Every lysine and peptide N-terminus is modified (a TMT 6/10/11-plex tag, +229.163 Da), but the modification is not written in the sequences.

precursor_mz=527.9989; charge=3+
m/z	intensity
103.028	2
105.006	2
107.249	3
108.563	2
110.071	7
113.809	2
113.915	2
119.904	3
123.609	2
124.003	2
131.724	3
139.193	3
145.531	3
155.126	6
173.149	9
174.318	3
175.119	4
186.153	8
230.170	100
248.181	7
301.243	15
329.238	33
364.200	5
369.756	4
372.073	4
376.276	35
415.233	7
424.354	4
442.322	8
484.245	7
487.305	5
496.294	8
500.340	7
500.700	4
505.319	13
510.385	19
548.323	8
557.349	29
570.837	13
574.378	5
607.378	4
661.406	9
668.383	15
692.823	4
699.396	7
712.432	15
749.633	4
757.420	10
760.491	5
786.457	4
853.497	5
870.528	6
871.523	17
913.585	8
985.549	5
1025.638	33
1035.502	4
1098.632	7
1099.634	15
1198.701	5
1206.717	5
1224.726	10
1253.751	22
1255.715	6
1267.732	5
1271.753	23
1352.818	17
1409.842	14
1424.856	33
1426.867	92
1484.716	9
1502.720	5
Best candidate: VIDKYEK
Reliability: 99%
Molecular formula: C65[13C]12H127N12[15N]3O19
Precursor mass error: +0.2 ppm
Share of listed intensity explained: 39%
Cleavages seen: 6 of 6
Source protein: Nucleolar complex protein 3 homolog (NOC3L, A0A8C0TKK5)
Location: 130-136
Protein's organism: Canis lupus
Measured neutral mass: 1580.975 Da
Order not fixed by the main ion series: none
Peak identities: intact tag (230.170) | a1 (301.243) | b1 (329.238) | y1 (376.276) | b2 (442.322) | y2-18 (487.305) | y2 (505.319) | b3 (557.349) | y5(2+) (570.837) | y3 (668.383) | y4 (1025.638) | b6 (1206.717) | y6 (1253.751)

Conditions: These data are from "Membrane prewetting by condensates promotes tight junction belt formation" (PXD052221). Material from Canis lupus familiaris was analysed. Sample details: strain: MDCK-II. Protease used: trypsin. MS used: Orbitrap Fusion Lumos.